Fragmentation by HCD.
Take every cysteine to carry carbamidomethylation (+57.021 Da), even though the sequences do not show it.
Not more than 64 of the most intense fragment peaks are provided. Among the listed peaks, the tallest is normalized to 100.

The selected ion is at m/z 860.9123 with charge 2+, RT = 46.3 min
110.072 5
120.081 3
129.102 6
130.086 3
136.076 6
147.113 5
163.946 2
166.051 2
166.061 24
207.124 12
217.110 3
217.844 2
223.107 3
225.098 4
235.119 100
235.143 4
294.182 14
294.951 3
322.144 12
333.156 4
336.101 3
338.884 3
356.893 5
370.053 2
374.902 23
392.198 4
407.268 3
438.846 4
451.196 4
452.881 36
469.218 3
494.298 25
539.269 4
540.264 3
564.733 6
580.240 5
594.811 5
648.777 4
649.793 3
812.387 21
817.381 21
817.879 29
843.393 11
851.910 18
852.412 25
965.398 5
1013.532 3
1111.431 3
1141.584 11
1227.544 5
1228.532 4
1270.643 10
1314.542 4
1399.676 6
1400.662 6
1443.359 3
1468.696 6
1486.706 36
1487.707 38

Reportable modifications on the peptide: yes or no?
No modifications to list.

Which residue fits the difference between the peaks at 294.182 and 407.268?
It works out to 113.086, which fits leucine or isoleucine (L/I) (residue mass 113.084).

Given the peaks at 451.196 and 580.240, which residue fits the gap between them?
The difference is 129.044, which corresponds to glutamate (E), residue mass 129.043.

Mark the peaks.
110.072 [H immonium], 120.081 [F immonium], 129.102 [y1-18], 130.086 [y1-17], 136.076 [Y immonium], 147.113 [y1], 207.124 [a2], 217.110 [b2-18], 225.098 [int. HS], 235.119 [b2], 294.182 [y2], 407.268 [y3], 451.196 [b4], 494.298 [y4], 564.733 [b10^2], 580.240 [b5], 648.777 [b12-18^2], 812.387 [y14^2], 851.910 [parent-18^2], 852.412 [parent-18^2 13C], 965.398 [b9], 1013.532 [y8], 1111.431 [b10-17], 1141.584 [y10], 1270.643 [y11], 1399.676 [y12], 1468.696 [y13-18], 1486.706 [y13], 1487.707 [y13 13C]

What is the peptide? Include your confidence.
PHSEEGAQEYVSLFK (confidence 0.99)

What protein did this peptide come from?
Nicolin-1 (NICN1, Q9BSH3), residues 87 to 101.

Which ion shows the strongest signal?
mz=235.119; ion=b2; description=the first 2 residues (PH), charge 1+

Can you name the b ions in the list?
b2, b4, b5, b9 and b10.